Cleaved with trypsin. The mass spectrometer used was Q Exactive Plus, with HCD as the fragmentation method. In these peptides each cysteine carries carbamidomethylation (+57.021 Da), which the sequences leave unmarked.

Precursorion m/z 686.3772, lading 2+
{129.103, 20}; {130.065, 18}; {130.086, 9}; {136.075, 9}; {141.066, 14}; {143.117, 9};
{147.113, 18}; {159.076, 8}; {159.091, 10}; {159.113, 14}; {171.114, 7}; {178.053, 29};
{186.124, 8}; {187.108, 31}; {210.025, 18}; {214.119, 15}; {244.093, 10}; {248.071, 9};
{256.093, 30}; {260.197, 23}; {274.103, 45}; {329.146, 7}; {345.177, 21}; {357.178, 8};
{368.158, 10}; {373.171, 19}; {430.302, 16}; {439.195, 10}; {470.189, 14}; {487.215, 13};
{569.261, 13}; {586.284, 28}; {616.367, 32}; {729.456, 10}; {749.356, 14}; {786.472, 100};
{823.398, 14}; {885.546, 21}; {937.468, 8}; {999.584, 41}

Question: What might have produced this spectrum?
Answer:
* ASDVNVGLGEGILK, near certain

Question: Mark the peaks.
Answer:
147.113	y1
260.197	y2
430.302	y4
616.367	y6
729.456	y7
786.472	y8
885.546	y9
999.584	y10
159.076	b2
274.103	b3
373.171	b4
487.215	b5
586.284	b6
129.103	y1-H2O
130.086	y1-NH3
141.066	b2-H2O
256.093	b3-H2O
470.189	b5-NH3
569.261	b6-NH3
345.177	a4
143.117	int GL-CO
171.114	int GL
186.124	int VN-CO
214.119	int VN
244.093	int GEG
329.146	int DVN
357.178	int GLGE

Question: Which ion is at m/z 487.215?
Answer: mz=487.215; ion=b5; description=the first 5 residues (ASDVN), charge 1+